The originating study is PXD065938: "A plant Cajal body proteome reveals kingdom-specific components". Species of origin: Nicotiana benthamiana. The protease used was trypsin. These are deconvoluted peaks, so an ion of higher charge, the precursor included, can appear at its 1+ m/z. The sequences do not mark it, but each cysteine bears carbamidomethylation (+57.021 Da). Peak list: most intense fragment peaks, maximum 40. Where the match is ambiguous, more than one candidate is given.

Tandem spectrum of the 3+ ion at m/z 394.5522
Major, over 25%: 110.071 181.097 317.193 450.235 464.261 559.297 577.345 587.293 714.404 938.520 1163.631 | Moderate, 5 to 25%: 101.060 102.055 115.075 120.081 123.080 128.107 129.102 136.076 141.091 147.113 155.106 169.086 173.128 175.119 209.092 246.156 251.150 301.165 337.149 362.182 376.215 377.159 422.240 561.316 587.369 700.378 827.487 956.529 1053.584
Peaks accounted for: 175.119 -> y1, 246.156 -> y2, 317.193 -> y3, 464.261 -> y4, 577.345 -> y5, 714.404 -> y6, 827.487 -> y7, 956.529 -> y8, 1053.584 -> y9, 938.520 -> y8-18, 209.092 -> b2-17, 337.149 -> b3-18, 450.235 -> b4-18, 587.293 -> b5-18, 700.378 -> b6-18, 251.150 -> internal-IH, 102.055 -> immonium E, 110.071 -> immonium H, 120.081 -> immonium F
Shortlist: {"QPEIHLFAAR": "99%"}
Modified residues: none | Chemical formula: C54H84N16O14 | Precursor mass error: -0.4 ppm | Share of listed intensity explained: 65% | Bonds covered: 9 of 9 | Neutral mass: 1180.635 Da